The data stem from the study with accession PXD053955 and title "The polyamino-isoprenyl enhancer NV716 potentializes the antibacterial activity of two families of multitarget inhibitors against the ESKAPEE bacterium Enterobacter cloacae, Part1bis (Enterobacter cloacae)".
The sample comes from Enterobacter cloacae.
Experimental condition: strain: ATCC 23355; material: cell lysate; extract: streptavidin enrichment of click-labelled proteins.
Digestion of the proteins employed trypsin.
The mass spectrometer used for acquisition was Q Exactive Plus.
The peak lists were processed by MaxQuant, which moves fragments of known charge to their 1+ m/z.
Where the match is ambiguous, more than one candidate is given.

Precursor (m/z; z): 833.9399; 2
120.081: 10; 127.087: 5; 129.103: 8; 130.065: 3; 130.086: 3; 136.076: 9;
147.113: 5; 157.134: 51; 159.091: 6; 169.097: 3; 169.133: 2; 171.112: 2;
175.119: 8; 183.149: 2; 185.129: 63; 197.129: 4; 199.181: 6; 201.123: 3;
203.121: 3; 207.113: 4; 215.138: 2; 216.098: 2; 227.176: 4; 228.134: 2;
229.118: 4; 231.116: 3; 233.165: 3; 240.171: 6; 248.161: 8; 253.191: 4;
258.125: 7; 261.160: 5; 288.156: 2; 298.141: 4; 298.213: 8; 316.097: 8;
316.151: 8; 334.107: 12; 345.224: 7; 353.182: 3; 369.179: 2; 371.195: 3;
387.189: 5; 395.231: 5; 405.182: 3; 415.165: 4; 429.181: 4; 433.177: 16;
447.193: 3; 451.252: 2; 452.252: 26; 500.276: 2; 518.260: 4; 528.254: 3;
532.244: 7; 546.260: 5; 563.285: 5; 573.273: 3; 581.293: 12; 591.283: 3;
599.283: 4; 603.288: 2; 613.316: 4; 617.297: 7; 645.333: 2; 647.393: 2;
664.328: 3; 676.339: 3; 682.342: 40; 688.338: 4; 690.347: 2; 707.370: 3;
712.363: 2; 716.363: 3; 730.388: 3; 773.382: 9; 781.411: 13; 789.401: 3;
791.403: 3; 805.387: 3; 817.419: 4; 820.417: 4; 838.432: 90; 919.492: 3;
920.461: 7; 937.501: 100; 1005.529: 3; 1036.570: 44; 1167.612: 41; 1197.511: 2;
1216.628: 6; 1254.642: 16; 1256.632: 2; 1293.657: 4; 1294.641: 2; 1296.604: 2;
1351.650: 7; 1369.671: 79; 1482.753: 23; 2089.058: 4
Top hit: ALLN[Deamidated]SMVVGVTEGFTK
Estimated confidence: 0.99
Mods: deamidation on N4 | Molecular formula: C74H123N17O24S | Mass error: +0.3 ppm | Cleavages seen: 14 of 15 | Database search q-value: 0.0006 | Neutral mass: 1665.865 Da | Residues the ladder does not order: A1-L2
Ion assignments: {"120.081": "imm(F)", "129.103": "y1-H2O", "130.086": "y1-NH3", "147.113": "y1", "157.134": "a2", "185.129": "b2", "199.181": "LL-CO internal", "201.123": "VT internal", "203.121": "MV-CO internal", "227.176": "LL internal", "229.118": "LN[Deamidated] internal", "231.116": "MV internal", "248.161": "y2", "298.141": "LN[Deamidated]S-H2O internal", "298.213": "b3", "316.097": "N[Deamidated]SM-H2O internal", "316.151": "LN[Deamidated]S internal", "334.107": "N[Deamidated]SM internal", "387.189": "GVTE internal", "395.231": "y3", "433.177": "N[Deamidated]SMV internal", "447.193": "LN[Deamidated]SM internal", "452.252": "y4", "500.276": "b5", "563.285": "y5-H2O", "581.293": "y5", "664.328": "y6-H2O", "676.339": "y13-H2O^2+", "682.342": "y6", "730.388": "b7", "781.411": "y7", "820.417": "y8-H2O", "838.432": "y8", "919.492": "y9-H2O", "937.501": "y9", "1036.570": "y10", "1167.612": "y11", "1254.642": "y12", "1351.650": "y13-H2O", "1369.671": "y13", "1482.753": "y14"}